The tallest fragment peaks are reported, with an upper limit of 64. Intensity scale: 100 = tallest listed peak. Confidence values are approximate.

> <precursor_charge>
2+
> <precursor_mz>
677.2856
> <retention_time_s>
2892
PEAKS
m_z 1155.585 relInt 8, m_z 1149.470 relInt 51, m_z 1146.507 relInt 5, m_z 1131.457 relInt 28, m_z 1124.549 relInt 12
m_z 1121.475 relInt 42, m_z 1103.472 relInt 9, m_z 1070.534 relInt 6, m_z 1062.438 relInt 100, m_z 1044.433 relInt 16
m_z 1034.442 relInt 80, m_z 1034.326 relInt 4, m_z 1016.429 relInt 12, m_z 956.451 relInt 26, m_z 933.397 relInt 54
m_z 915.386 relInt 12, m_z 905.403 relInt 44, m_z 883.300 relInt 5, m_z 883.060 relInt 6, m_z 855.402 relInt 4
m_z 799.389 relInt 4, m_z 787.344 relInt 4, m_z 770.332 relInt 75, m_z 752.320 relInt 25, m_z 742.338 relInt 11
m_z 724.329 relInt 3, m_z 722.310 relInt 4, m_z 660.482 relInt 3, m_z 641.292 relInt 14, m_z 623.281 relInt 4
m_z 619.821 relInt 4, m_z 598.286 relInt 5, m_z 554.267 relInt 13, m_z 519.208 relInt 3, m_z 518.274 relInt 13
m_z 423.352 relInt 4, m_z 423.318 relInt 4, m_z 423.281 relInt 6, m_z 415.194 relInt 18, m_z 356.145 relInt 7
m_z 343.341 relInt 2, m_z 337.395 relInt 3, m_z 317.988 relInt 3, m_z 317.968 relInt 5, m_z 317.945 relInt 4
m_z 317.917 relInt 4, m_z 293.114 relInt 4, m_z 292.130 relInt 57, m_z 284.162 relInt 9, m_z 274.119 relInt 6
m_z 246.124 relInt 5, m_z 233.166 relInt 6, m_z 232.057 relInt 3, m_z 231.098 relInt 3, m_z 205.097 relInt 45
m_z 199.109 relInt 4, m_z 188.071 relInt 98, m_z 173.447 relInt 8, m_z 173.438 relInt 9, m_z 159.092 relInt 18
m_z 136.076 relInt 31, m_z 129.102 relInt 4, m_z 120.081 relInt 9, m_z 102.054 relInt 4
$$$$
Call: EERPEEYESW (confident, 99%)
PTMs: none | Molecular formula: C59H80N14O23 | Share of listed intensity explained: 69% | Bonds covered: 6 of 9 | Taxon: Homo sapiens | Residues whose order the peaks leave open: E1-R3, P4-E5
Annotation:
1062.438	b8
1034.442	a8
770.332	b6
292.130	y2
933.397	b7
1149.470	b9
205.097	y1
905.403	a7
1121.475	a9
136.076	Imm-Y
1131.457	b9-H2O
752.320	b6-H2O
415.194	b3
159.092	Imm-W
1044.433	b8-H2O
641.292	b5
915.386	b7-H2O
742.338	a6
356.145	PEE internal
274.119	y2-H2O
102.054	a1
623.281	b5-H2O
293.114	EY internal
519.208	PEEY internal
231.098	a2

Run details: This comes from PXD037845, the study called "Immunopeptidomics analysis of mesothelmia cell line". Taxon: Homo sapiens. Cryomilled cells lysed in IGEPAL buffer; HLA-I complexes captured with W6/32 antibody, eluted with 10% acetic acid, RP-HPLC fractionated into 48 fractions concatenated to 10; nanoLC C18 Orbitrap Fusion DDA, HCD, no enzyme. The peptides were not produced by a protease digestion step. Tandem mass spectra were obtained on Orbitrap Fusion.